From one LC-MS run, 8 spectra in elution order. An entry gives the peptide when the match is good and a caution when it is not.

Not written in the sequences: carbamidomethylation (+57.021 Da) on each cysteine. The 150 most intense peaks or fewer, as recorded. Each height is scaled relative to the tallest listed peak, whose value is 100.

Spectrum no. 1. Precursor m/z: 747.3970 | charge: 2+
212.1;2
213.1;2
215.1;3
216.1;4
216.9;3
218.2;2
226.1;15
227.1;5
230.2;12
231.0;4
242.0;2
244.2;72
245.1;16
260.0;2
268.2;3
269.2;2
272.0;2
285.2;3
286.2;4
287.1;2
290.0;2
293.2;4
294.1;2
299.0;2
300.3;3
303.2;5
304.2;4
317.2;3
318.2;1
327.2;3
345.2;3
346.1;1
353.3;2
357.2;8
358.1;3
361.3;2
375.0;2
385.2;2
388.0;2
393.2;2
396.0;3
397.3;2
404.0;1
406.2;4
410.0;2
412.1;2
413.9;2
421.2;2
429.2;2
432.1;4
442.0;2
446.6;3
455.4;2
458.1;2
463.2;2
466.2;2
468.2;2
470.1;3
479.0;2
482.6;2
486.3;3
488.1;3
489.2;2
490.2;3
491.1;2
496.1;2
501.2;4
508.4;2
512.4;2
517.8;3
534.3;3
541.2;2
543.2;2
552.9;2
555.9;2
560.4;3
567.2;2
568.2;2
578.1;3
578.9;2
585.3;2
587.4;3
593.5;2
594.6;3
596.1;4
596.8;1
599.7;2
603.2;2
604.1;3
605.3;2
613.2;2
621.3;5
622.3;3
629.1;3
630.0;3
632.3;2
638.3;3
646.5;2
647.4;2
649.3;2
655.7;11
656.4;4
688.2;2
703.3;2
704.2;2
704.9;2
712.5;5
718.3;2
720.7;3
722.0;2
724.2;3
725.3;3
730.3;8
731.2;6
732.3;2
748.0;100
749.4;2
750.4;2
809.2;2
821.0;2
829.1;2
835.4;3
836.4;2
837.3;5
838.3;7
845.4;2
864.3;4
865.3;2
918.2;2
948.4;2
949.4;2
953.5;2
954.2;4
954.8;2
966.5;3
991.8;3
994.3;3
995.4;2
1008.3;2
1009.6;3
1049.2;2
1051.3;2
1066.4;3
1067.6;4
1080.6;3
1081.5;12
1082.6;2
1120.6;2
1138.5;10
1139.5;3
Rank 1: AITQSESKYEIPK
Chance of being right: 0.99
Alternatives: n/a
Explained intensity: 20%
Precursor neutral mass: 1492.779 Da
Order not shown by the fragments: A1-I2, Q4-S5, E6-K8, P12-K13
Assignments: 244.2: y2; 226.1: y2-H2O; 655.7: y11++; 357.2: y3; 286.2: b3; 501.2: b5; 486.3: y4; 268.2: b3-H2O; 649.3: y5; 845.4: b8

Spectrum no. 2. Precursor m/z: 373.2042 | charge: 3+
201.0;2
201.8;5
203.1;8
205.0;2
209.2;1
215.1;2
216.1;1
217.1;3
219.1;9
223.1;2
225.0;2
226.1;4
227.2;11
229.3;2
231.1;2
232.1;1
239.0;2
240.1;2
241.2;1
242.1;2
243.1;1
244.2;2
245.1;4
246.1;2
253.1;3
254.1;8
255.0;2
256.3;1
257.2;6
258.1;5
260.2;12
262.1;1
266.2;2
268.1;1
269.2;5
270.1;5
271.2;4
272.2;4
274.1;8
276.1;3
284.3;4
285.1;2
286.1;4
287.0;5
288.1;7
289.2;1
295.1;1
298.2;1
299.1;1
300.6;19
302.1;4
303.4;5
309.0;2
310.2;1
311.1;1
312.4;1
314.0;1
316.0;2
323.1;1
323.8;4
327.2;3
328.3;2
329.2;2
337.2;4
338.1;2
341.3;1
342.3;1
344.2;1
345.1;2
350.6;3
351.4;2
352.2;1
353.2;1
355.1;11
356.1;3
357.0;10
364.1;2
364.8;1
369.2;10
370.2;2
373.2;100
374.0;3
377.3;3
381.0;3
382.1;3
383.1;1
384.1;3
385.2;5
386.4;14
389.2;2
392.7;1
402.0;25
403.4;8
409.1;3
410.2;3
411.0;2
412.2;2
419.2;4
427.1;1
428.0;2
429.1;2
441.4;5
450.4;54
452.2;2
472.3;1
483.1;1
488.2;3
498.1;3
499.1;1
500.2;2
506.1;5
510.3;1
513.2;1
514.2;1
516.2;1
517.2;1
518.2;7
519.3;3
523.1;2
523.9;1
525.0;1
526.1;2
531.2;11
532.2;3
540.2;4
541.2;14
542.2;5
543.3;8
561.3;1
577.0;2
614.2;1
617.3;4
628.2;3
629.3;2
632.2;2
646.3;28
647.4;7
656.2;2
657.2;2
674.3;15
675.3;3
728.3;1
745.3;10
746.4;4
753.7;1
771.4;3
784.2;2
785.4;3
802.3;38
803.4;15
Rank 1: AFPGVDEVRK
Chance of being right: 0.99
Alternatives: n/a
Explained intensity: 33%
Species: Bacillus subtilis
Precursor neutral mass: 1116.591 Da
Order not shown by the fragments: A1-F2, V8-K10
Assignments: 450.4: y8++; 802.3: y7; 646.3: y5; 402.0: y7++ or y3; 300.6: y8+++; 803.4: y7 iso1; 531.2: y4; 355.1: b4-H2O; 745.3: y6; 219.1: b2; 288.1: a3; 647.4: y5 iso1; 201.8: y3++; 746.4: y6 iso1; 532.2: y4 iso1; 356.1: b4-H2O iso1; 316.0: b3

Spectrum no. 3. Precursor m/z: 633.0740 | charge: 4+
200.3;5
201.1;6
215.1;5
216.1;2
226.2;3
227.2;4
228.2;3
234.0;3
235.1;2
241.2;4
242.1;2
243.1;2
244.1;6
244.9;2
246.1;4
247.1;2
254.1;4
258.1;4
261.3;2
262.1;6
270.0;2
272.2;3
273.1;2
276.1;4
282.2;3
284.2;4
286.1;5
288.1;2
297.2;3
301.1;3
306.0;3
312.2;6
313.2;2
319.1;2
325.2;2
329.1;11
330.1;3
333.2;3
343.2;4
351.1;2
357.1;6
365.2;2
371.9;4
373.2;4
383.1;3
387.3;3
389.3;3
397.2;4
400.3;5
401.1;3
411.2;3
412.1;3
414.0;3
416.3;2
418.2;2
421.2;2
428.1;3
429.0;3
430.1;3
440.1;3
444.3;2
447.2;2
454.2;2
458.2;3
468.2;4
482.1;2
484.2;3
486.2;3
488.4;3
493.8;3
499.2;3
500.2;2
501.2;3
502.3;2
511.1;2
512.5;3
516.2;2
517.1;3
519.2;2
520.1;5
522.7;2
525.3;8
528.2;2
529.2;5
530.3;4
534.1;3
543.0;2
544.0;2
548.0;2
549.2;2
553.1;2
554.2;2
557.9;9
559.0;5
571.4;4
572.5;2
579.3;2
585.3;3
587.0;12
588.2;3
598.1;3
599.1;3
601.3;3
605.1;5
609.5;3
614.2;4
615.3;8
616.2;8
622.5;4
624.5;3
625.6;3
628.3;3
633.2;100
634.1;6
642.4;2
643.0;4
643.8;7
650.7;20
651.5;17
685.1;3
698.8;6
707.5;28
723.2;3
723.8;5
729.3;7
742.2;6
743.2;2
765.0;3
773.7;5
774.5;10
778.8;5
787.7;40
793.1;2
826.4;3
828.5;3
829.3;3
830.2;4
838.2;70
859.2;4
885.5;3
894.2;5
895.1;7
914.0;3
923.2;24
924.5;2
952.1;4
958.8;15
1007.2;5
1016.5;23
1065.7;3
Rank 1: AQEAVDAGITCLGENRDAELLRK
Chance of being right: 0.99
Alternatives: n/a
Explained intensity: 35%
Species: Bacillus subtilis
Precursor neutral mass: 2528.267 Da
Order not shown by the fragments: A1-E3, A4-V5, N15-D17, A18-L20, L21-K23
Assignments: 838.2: y14++; 787.7: y13++; 707.5: y12++; 923.2: y16++; 1016.5: y18++; 650.7: y11++; 958.8: y17++; 329.1: b3; 557.9: y9++; 525.3: y13+++; 615.3: b12++; 643.8: b13++; 729.3: y6; 312.2: b3-NH3; 742.2: b8; 614.2: b6; 499.2: b5; 685.1: b7; 743.2: b8 iso1; 416.3: y3

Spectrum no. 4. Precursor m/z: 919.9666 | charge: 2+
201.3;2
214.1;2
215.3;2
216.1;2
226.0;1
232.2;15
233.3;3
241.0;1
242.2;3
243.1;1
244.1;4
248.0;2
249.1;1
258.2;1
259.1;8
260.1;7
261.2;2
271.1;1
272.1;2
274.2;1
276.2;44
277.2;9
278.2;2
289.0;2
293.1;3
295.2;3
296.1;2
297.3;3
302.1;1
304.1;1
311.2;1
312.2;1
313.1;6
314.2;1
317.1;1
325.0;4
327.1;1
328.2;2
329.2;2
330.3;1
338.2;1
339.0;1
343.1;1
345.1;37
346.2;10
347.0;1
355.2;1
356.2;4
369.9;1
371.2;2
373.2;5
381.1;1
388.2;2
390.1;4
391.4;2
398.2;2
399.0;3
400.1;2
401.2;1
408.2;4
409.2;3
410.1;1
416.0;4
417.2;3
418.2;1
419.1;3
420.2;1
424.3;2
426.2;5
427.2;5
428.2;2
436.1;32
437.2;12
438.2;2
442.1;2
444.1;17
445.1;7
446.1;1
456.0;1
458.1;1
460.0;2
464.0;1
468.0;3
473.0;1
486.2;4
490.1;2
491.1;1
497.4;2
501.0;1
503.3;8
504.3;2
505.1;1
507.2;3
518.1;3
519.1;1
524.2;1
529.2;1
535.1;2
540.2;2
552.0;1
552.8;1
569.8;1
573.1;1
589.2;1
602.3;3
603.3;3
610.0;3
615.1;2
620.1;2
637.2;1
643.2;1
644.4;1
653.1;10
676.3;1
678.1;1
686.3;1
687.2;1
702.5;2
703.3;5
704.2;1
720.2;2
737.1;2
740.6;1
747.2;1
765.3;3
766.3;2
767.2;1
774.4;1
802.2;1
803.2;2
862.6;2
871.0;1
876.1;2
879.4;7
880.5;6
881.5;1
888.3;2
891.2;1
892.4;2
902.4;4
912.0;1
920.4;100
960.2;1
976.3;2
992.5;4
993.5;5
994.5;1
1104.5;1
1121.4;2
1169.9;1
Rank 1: FQCVPSQINYVINTR
Chance of being right: 0.75
Alternatives: FQCVPSQINYVITNR, probability 0.25
Precursor neutral mass: 1837.919 Da
Assignments (top candidate): 276.2: y2 or b2; 436.1: b3; 437.2: b3 iso1; 653.1: y11++; 503.3: y4; 879.4: y7; 373.2: y3-NH3; 390.1: y3; 992.5: y8; 486.2: y4-NH3; 408.2: a3; 602.3: y5; 507.2: a4; 419.1: b3-NH3; 504.3: y4 iso1

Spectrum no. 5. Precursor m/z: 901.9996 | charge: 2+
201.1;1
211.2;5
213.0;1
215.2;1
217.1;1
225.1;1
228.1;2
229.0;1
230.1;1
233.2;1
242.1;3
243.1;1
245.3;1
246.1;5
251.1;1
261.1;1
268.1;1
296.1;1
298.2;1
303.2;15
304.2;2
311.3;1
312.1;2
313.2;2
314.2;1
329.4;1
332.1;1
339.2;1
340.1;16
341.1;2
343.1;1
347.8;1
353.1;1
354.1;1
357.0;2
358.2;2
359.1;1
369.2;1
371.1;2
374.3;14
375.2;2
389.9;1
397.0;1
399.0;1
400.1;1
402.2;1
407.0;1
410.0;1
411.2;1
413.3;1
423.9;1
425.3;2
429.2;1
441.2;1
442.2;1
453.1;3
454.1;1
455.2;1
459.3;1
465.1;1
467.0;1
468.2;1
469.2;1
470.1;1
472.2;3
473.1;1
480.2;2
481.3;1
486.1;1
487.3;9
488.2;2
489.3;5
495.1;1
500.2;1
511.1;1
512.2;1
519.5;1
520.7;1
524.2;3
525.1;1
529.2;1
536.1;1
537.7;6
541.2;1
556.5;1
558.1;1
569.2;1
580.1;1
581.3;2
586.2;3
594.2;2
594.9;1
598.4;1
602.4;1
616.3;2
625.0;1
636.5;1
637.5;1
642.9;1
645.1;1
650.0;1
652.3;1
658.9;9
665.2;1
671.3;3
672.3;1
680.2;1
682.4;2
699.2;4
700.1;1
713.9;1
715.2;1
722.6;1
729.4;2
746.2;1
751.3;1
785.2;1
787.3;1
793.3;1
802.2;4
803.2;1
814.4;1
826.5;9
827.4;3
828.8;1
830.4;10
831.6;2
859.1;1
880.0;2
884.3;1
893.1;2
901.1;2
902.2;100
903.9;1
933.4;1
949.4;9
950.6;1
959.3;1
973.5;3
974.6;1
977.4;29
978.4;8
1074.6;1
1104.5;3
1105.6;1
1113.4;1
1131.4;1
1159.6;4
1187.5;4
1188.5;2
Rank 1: TVRDNIMFPLEIAGVK
Chance of being right: 0.99
Alternatives: n/a
Explained intensity: 45%
Species: Bacillus subtilis
Precursor neutral mass: 1801.985 Da
Order not shown by the fragments: T1-V2, R3-D4, V15-K16
Assignments: 977.4: b8; 340.1: b3-NH3; 303.2: y3; 374.3: y4; 830.4: b7; 826.5: y8; 487.3: y5; 658.9: b11++; 949.4: a8; 978.4: b8 iso1; 537.7: b9++; 246.1: y2; 489.3: b8++; 1159.6: a10; 802.2: y14++; 1187.5: b10; 699.2: b6; 827.4: y8 iso1; 671.3: a6; 472.2: b4; 1104.5: y10; 973.5: y9; 586.2: b5; 1188.5: b10 iso1; 616.3: y6; 375.2: y4 iso1; 729.4: y7; 488.2: y5 iso1; 682.4: b6-NH3; 201.1: b2; 339.2: b3-H2O; 700.1: b6 iso1; 1074.6: b9; 473.1: b4 iso1; 974.6: y9 iso1; 1105.6: y10 iso1

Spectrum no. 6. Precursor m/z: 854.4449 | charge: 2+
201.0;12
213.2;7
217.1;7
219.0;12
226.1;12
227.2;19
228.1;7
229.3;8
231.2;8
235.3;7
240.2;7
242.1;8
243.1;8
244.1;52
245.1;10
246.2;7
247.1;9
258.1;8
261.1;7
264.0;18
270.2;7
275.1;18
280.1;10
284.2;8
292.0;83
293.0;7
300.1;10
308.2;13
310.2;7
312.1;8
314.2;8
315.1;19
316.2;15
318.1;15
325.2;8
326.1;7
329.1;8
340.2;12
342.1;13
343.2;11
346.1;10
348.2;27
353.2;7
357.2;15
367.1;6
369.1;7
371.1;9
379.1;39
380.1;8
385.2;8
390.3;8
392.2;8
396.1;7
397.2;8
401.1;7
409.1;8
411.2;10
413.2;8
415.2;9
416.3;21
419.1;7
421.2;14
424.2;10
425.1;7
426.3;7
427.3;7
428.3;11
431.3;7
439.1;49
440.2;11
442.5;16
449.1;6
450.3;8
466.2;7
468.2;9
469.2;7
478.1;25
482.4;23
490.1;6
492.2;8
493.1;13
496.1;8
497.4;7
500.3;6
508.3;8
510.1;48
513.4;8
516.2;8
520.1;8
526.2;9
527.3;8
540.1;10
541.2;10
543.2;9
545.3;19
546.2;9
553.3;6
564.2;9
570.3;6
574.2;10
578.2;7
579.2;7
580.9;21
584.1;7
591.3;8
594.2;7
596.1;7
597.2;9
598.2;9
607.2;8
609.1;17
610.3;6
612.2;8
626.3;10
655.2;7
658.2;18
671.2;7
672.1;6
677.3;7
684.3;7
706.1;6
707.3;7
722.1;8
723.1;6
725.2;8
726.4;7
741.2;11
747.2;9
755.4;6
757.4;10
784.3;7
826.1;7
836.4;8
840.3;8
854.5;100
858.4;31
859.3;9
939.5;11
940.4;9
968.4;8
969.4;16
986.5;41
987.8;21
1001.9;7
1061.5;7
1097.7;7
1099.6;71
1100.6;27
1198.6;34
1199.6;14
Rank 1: MCFAVLQTVIETAPK
Chance of being right: 0.99
Alternatives: n/a
Explained intensity: 34%
Species: Bacillus subtilis
Precursor neutral mass: 1706.875 Da
Order not shown by the fragments: M1-C2, P14-K15
Assignments: 292.0: b2; 1099.6: y10; 244.1: y2; 439.1: b3; 510.1: b4; 986.5: y9; 379.1: y7++; 1198.6: y11; 858.4: y8; 1100.6: y10 iso1; 416.3: y4; 315.1: y3; 545.3: y5; 264.0: a2; 658.2: y6; 1199.6: y11 iso1; 226.1: y2-H2O; 440.2: b3 iso1; 757.4: y7; 546.2: y5 iso1; 859.3: y8 iso1; 492.2: b4-H2O

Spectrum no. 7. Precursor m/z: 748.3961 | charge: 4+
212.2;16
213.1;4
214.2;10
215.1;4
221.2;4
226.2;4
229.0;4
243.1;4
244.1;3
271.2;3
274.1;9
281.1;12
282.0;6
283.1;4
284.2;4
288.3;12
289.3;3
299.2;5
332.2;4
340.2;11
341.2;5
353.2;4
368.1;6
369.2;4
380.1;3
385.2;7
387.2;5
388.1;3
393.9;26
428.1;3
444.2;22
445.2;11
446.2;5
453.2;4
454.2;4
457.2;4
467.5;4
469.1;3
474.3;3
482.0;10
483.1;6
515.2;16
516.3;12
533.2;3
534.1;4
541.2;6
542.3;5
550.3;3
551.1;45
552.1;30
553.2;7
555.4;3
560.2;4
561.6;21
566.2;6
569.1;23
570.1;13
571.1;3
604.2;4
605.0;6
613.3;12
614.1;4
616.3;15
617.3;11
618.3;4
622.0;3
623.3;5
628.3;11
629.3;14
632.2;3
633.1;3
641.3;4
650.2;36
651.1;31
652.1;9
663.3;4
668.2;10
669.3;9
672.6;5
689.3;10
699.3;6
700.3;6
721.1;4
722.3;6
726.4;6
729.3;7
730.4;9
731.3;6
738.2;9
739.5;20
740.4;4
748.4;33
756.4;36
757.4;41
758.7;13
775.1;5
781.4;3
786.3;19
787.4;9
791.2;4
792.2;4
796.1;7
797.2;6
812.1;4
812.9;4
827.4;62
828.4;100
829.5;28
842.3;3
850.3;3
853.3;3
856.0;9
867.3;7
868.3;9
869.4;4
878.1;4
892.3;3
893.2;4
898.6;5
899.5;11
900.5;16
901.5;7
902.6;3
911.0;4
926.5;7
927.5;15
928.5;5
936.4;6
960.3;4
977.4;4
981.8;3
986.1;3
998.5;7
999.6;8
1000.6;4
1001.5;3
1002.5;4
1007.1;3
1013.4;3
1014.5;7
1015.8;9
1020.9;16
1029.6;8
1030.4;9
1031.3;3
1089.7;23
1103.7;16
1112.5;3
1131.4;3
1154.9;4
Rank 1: ATGSHDLVLNEVMLDENKLVELLQGPR
Chance of being right: 0.90
Alternatives: n/a
Explained intensity: 10%
Species: Bacillus subtilis
Precursor neutral mass: 2989.555 Da
Order not shown by the fragments: A1-H5, D6-V8, L9-E11, V12-L14, D15-L23, Q24-R27
Assignments: 551.1: b6-H2O; 756.4: y13++; 569.1: b6 or b11++; 212.2: b3-H2O; 927.5: y16++; 454.2: b5; 457.2: y4; 781.4: b8

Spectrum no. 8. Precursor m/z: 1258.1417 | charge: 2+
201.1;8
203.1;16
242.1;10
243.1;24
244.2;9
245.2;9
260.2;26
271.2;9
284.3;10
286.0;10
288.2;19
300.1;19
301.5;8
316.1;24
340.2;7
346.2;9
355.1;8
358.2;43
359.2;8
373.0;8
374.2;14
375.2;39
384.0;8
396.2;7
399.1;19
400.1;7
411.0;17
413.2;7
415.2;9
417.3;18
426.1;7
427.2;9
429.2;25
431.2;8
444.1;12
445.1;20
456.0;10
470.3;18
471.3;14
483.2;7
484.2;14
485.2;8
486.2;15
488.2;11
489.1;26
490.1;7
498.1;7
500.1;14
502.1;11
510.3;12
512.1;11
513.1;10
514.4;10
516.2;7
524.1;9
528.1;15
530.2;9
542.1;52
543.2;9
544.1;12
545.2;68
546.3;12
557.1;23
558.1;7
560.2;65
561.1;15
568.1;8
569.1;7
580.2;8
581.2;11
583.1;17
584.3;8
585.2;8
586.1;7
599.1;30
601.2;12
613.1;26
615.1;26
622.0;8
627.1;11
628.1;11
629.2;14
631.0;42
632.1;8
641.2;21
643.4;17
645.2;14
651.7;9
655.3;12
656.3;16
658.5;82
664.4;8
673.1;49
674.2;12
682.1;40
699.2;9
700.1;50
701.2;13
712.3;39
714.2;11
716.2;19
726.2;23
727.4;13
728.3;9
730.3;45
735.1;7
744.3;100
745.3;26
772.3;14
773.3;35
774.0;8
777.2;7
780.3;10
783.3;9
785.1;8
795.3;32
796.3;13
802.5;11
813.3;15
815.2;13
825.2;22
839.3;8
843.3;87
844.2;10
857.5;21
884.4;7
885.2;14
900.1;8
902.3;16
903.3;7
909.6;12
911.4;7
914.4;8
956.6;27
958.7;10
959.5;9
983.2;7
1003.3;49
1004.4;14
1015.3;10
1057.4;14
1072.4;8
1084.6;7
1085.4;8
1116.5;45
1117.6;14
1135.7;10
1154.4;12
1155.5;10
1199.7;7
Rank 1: [-17.0265]-QEDQDTLVGNAPELIEHLLEIR
Chance of being right: 0.99
Alternatives: n/a
Explained intensity: 11%
Species: Bacillus subtilis
Precursor neutral mass: 2514.269 Da
Order not shown by the fragments: Q1-Q4, V8-G9, N10-A11, P12-E13, I21-R22
Assignments: 700.1: b6; 795.3: b7-H2O; 599.1: b5; 288.2: y2; 417.3: y3; 643.4: y5; 813.3: b7; 484.2: b4; 701.2: b6 iso1; 1154.4: b11; 909.6: y7; 581.2: b5-H2O; 780.3: y6; 1155.5: b11 iso1; 1135.7: y9; 530.2: y4; 774.0: y13++; 884.4: a8

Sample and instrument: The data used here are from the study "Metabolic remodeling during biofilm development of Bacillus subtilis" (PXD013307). The sample was prepared from Bacillus subtilis subsp. subtilis NCIB 3610 = ATCC 6051 = DSM 10. Experimental condition: strain: NCIB 3610; material: pellicle biofilm cells; time: 28 h. Proteolysis: trypsin. Which fragmentation method? HCD. The fragment scans are low resolution (about ±0.5 m/z).